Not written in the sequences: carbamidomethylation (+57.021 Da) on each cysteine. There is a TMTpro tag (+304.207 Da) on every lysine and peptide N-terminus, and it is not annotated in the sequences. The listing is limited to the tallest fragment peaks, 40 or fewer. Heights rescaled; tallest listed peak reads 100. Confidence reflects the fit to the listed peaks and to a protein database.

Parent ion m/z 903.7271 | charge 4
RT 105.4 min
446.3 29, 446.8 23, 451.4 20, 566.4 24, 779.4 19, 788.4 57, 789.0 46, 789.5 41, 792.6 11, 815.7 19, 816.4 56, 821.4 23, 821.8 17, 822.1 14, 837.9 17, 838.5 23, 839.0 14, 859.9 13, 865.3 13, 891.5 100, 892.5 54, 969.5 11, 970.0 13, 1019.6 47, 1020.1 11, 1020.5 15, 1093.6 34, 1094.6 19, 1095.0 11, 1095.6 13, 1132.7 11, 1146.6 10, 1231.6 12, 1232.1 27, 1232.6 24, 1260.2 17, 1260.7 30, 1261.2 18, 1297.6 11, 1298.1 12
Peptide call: ETPFLSNPGTNLVFEDEITALQPEVDK - strong, 90%
Error: -3.1 ppm; Intensity explained: 37%; Bond coverage: 8 of 26; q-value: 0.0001; Neutral mass: 3610.879 Da
Peaks accounted for:
446.3 29 = y(5)++, 446.8 23 = ?, 451.4 20 = y(1), 566.4 24 = y(2), 779.4 19 = b(4), 788.4 57 = ?, 789.0 46 = ?, 789.5 41 = ?, 792.6 11 = ?, 815.7 19 = ?, 816.4 56 = ?, 821.4 23 = ?, 821.8 17 = ?, 822.1 14 = ?, 837.9 17 = b(13)++, 838.5 23 = ?, 839.0 14 = ?, 859.9 13 = ?, 865.3 13 = ?, 891.5 100 = y(5), 892.5 54 = ?, 969.5 11 = ?, 970.0 13 = y(14)++, 1019.6 47 = y(6), 1020.1 11 = ?, 1020.5 15 = ?, 1093.6 34 = b(7), 1094.6 19 = b(7) 13C, 1095.0 11 = ?, 1095.6 13 = ?, 1132.7 11 = y(7), 1146.6 10 = ?, 1231.6 12 = ?, 1232.1 27 = ?, 1232.6 24 = ?, 1260.2 17 = y(20)++, 1260.7 30 = ?, 1261.2 18 = ?, 1297.6 11 = b(21)++, 1298.1 12 = ?

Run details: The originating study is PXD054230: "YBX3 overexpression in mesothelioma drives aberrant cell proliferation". The origin of the sample is Homo sapiens. Conditions of this sample: material: cultured cells; mixed conditions: mesothelioma patient-derived cell lines 7T, 8T, 13T and healthy primary control cells. Proteolytic enzyme: trypsin. Recorded with CID fragmentation (instrument: Orbitrap Fusion Lumos). The fragment scans are low resolution (about ±0.5 m/z).